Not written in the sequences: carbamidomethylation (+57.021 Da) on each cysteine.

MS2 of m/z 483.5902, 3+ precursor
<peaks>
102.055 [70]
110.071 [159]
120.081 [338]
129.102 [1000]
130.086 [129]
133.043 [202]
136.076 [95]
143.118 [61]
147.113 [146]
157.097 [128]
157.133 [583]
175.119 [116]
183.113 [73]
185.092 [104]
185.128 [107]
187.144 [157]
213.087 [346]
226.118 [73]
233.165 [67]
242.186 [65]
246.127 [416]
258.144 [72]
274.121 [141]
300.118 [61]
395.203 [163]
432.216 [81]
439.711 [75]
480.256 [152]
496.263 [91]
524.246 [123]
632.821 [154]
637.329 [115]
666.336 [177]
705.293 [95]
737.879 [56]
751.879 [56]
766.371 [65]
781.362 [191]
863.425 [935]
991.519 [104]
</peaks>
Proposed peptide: ALCLKPEIEYGR, probability 99%
Molecular formula: C64H105N17O19S; Error: -0.4 ppm; Bonds covered: 8 of 11; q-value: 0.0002; Measured neutral mass: 1447.749 Da; Stretches of unproven order: A1-L2, C3-L4, Y10-G11
Assigned peaks:
- y7, 863.425
- a2, 157.133
- C(cam) immonium, 133.043
- y3, 395.203
- y10++, 632.821
- y4, 524.246
- y1, 175.119
- y5, 637.329
- b2, 185.128
- y8, 991.519
- Y immonium, 136.076
- y8++, 496.263
- y7++, 432.216
- E immonium, 102.055
- y6, 766.371

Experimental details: The proteins had been digested by trypsin. MS instrument: Q Exactive HF-X.